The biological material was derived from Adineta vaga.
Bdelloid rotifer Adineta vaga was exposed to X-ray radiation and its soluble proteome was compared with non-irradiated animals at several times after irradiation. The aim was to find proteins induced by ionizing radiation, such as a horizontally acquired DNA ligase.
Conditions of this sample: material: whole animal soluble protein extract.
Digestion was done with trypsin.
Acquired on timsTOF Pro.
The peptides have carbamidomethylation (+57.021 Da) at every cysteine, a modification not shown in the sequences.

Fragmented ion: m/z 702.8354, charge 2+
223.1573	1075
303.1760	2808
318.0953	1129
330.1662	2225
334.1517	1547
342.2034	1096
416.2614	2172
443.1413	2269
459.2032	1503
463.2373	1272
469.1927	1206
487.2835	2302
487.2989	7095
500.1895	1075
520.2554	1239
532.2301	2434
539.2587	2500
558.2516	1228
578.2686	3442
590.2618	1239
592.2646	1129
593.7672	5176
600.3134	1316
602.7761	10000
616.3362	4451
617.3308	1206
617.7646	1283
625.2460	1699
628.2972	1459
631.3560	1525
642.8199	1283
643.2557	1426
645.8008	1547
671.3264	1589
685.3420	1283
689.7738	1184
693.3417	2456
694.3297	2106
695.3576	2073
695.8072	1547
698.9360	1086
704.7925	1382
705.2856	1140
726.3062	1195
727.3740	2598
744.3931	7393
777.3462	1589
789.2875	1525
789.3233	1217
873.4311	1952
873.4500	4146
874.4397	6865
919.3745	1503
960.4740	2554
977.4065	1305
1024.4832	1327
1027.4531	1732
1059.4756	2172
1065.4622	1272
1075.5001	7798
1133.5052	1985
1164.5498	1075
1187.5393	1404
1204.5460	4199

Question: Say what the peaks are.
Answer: 303.1760 -> y2; 330.1662 -> b3; 416.2614 -> y3; 487.2989 -> y4; 532.2301 -> b5; 593.7672 -> y10-H2O(2+); 602.7761 -> y10(2+); 616.3362 -> y5; 643.2557 -> b6-H2O; 694.3297 -> precursor-NH3(2+); 727.3740 -> y6-NH3; 744.3931 -> y6; 789.3233 -> b7; 873.4500 -> y7; 960.4740 -> y8; 1075.5001 -> y9; 1204.5460 -> y10

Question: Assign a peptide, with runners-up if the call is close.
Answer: SLEN[Deamidated]SEQEAIQR (99%)

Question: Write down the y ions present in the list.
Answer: y2, y3, y4, y5, y6, y7, y8, y9 and y10.

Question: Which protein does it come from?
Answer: Tropomyosin (EDS130_LOCUS26412, A0A814XVR1, Adineta ricciae), residues 216 to 227 (other genes whose proteins hold it: 2).

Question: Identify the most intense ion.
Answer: For m/z 602.7761, the assignment is y10(2+): the last 10 residues (ENSEQEAIQR), charge 2+.

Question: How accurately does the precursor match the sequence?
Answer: Compared with the calculated m/z (702.8337), the error amounts to +2.4 ppm.